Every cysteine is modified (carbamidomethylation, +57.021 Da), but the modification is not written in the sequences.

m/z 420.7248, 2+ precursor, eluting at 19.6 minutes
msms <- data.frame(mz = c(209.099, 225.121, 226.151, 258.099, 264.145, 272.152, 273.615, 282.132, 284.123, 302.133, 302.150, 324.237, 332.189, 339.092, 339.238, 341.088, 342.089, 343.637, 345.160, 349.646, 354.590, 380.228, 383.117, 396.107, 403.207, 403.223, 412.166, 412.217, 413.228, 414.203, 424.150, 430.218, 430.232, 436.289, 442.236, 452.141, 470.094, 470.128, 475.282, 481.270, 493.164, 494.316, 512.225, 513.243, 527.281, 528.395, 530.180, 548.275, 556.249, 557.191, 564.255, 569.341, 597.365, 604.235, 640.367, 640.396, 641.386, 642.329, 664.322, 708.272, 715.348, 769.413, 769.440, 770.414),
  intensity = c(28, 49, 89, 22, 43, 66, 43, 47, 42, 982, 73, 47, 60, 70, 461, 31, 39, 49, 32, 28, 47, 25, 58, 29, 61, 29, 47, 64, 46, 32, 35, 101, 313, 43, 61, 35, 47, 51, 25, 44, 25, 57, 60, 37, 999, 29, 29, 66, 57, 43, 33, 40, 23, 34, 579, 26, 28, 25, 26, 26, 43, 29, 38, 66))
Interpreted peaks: y3+ 302.133, y4+ 430.232, y5+ 527.281, y5++ 264.145, y6+ 640.367, y7+ 769.413, y3-H2O+ 284.123, precursor-NH3++ 412.217, int. LPK 339.238, int. PKPG 380.228
Match: AELPKPGE [0.99]
Modified residues: none | Chemical formula: C37H61N9O13 | Calculated monoisotopic mass: 839.4389 Da | Explained intensity: 60% | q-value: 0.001 | Protein's organism: Caulobacter vibrioides | Peptide ends: one end was not made by the enzyme | Order not shown by the fragments: P6-E8

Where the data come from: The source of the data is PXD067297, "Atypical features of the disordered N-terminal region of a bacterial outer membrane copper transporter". This one is from Caulobacter vibrioides NA1000. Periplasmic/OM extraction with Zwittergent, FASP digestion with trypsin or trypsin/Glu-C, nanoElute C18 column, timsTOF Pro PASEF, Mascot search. Proteolytic enzyme: trypsin. Spectra from timsTOF Pro.